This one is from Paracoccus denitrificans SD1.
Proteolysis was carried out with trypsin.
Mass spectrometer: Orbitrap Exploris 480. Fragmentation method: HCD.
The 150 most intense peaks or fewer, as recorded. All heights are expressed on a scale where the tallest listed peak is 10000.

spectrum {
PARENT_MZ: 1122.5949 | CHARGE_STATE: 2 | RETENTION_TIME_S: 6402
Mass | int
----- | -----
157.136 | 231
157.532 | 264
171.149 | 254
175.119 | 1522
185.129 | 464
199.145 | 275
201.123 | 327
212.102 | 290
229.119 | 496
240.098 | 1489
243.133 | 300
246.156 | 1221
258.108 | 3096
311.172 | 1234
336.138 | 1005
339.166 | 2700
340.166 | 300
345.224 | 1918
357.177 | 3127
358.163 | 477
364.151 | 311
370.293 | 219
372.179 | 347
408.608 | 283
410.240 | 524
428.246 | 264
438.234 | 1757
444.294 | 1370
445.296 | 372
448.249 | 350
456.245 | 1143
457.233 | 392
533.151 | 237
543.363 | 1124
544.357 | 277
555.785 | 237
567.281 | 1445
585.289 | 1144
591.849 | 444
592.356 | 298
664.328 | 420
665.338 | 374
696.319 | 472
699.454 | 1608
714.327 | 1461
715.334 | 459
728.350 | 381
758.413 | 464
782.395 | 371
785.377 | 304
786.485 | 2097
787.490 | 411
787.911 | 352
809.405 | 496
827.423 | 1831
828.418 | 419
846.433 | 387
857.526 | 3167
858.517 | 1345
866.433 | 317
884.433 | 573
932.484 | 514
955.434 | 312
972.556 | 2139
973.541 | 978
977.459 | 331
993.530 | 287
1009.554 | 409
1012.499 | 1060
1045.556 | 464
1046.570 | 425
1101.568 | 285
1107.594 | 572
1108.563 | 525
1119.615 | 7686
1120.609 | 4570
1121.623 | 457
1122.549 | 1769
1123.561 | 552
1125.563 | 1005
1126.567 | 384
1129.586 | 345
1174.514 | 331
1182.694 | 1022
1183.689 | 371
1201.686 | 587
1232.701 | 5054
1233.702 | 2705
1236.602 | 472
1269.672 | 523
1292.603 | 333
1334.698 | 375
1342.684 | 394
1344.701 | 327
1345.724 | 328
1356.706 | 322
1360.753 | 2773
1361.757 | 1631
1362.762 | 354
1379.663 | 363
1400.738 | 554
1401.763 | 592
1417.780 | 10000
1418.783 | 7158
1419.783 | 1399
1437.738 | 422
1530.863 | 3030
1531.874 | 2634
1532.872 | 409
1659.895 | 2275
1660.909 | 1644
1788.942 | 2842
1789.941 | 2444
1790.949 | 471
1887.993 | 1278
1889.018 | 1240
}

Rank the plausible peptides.
1) EQVVEELGQIFDASGVVVVAR (firm)

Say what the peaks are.
175.119 [y1]; 246.156 [y2]; 345.224 [y3]; 444.294 [y4]; 543.363 [y5]; 699.454 [y7]; 786.485 [y8]; 857.526 [y9]; 972.556 [y10]; 1119.615 [y11]; 1232.701 [y12]; 1360.753 [y13]; 1417.780 [y14]; 1530.863 [y15]; 1659.895 [y16]; 1788.942 [y17]; 1887.993 [y18]; 258.108 [b2]; 357.177 [b3]; 456.245 [b4]; 585.289 [b5]; 714.327 [b6]; 827.423 [b7]; 884.433 [b8]; 1012.499 [b9]; 1125.563 [b10]; 1400.738 [y14-NH3]; 240.098 [b2-H2O]; 339.166 [b3-H2O]; 438.234 [b4-H2O]; 567.281 [b5-H2O]; 696.319 [b6-H2O]; 809.405 [b7-H2O]; 866.433 [b8-H2O]; 1108.563 [b10-NH3]; 171.149 [int. VV-CO]; 199.145 [int. VV]; 201.123 [int. VE-CO]; 229.119 [int. VE]; 243.133 [int. EL]; 358.163 [int. VEE]; 372.179 [int. EEL]; 457.233 [int. VVEE]; 340.166 [b3-H2O M+1]; 445.296 [y4 M+1]; 715.334 [b6 M+1]; 787.490 [y8 M+1]; 1120.609 [y11 M+1]; 1126.567 [b10 M+1]; 1233.702 [y12 M+1]; 1361.757 [y13 M+1]; 1362.762 [y13 M+2]; 1418.783 [y14 M+1]; 1419.783 [y14 M+2]; 1531.874 [y15 M+1]; 1532.872 [y15 M+2]; 1660.909 [y16 M+1]; 1789.941 [y17 M+1]; 1790.949 [y17 M+2]

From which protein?
Large ribosomal subunit protein uL10 (rplJ, A1B013), residues 7 to 27.

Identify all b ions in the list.
b2, b3, b4, b5, b6, b7, b8, b9 and b10.